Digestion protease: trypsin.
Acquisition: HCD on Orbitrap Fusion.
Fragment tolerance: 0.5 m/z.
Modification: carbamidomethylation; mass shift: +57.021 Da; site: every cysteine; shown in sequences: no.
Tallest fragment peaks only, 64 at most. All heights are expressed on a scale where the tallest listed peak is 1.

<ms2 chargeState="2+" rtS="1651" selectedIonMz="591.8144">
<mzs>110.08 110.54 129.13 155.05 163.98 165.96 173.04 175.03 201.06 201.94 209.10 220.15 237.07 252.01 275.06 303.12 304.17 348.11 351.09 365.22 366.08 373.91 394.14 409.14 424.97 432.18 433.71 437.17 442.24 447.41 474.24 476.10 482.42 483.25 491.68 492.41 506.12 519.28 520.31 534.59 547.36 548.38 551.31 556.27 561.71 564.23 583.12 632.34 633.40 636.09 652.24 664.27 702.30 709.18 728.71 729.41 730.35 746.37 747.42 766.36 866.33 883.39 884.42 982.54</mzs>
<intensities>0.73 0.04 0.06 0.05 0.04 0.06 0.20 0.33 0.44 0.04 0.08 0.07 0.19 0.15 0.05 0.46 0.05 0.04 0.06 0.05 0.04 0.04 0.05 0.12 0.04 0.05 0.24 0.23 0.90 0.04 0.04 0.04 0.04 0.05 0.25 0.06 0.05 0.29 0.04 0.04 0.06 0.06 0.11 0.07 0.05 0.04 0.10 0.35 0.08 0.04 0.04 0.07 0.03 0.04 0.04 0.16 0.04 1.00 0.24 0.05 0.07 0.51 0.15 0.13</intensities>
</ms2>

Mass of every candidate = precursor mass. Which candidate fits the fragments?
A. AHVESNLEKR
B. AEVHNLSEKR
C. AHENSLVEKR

B

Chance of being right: 0.99
Peaks accounted for: y6 746.37, y7²⁺ 442.24, immonium H 110.08, y7 883.39, y2 303.12, b2 201.06, y5 632.34, y1 175.03, y4 519.28, y8²⁺ 491.68, y6 13C 747.42, b4 437.17, a2 173.04, y6-NH3 729.41, y7 13C 884.42, y8 982.54, a4 409.14, b5 551.31, y5 13C 633.40, y9²⁺ 556.27, b6 664.27, y7-NH3 866.33, y3 432.18, y6-NH3 13C 730.35, y4 13C 520.31